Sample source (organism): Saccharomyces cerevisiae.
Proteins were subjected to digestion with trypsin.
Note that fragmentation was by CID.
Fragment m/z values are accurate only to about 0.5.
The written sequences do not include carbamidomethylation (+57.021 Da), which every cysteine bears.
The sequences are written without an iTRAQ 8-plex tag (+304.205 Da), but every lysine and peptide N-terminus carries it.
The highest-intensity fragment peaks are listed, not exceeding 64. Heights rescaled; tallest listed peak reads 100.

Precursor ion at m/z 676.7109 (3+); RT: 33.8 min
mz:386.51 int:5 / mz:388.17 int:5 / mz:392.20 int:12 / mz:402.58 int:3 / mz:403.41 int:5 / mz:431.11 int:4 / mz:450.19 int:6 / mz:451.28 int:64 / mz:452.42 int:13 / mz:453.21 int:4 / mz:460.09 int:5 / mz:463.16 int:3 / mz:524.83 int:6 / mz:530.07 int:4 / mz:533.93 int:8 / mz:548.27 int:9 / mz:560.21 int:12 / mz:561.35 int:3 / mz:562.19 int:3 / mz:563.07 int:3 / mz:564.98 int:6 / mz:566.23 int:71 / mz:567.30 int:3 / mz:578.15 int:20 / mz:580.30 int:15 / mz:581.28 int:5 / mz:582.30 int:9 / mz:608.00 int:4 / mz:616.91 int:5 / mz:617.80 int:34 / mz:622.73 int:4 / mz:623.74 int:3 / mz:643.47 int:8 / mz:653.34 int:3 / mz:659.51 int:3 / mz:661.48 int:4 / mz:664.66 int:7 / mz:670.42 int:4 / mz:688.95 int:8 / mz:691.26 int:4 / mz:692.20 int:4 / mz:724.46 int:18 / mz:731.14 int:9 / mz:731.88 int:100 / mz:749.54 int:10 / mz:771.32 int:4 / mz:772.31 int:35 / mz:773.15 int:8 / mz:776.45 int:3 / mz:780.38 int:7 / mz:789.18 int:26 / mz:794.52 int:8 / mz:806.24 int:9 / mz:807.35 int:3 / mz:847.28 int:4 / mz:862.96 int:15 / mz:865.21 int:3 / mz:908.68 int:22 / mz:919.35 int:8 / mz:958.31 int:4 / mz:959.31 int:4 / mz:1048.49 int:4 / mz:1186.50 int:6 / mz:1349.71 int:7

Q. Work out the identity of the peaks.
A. 451.28 = y1 +K | 566.23 = y2 +D | 794.52 = y4 +DL | 392.20 = b1 +S | 560.21 = b3 +PA | 772.31 = b5 +LV | 919.35 = b6 +F | 1048.49 = b7 +E | 524.83 = b7^2 | 582.30 = b8^2 +D | 617.80 = b9^2 +A | 1349.71 = b10 +D | 731.88 = b11^2 +L | 789.18 = b12^2 +D | 548.27 = y2-H2O | 847.28 = y5-H2O | 452.42 = y1 M+1 | 561.35 = b3 M+1 | 567.30 = y2 M+1 | 773.15 = b5 M+1

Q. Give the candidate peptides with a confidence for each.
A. SPALVFEDADLDK
Assignment confidence: almost certain